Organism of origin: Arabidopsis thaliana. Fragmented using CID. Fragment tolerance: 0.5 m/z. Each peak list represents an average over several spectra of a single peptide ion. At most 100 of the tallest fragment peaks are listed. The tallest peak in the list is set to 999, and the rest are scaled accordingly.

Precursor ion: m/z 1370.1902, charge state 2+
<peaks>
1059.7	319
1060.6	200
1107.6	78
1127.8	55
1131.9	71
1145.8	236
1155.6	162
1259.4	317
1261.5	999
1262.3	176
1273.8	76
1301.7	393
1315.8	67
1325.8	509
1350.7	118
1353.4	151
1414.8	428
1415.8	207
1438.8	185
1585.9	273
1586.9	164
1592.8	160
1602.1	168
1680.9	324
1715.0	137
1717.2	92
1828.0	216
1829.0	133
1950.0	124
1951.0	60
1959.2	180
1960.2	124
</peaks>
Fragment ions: {"1059.7": "y6", "1325.8": "y8", "1438.8": "y9", "1585.9": "y10", "1715.0": "y11", "1131.9": "y16++", "1301.7": "b9", "1414.8": "b10", "1680.9": "b12", "1828.0": "b13", "1273.8": "a9", "1060.6": "y6 isotope", "1415.8": "b10 isotope", "1586.9": "y10 isotope", "1829.0": "b13 isotope"}
Sequence: [iTRAQ8plex]-ATGQEYAEFLHEFMC[Carbamidomethyl]AVK[iTRAQ8plex]
Reliability: 0.90
Modified residues: an iTRAQ 8-plex tag on the N-terminus, carbamidomethylation on C15 and an iTRAQ 8-plex tag on K18
Elemental formula: C109[13C]14H187N29[15N]2O35S2
Intensity explained: 53%
Bond coverage: 7 of 17
Organism: Arabidopsis thaliana
Order not shown by the fragments: A1-T2, G3-A7, H11-E12, M14-K18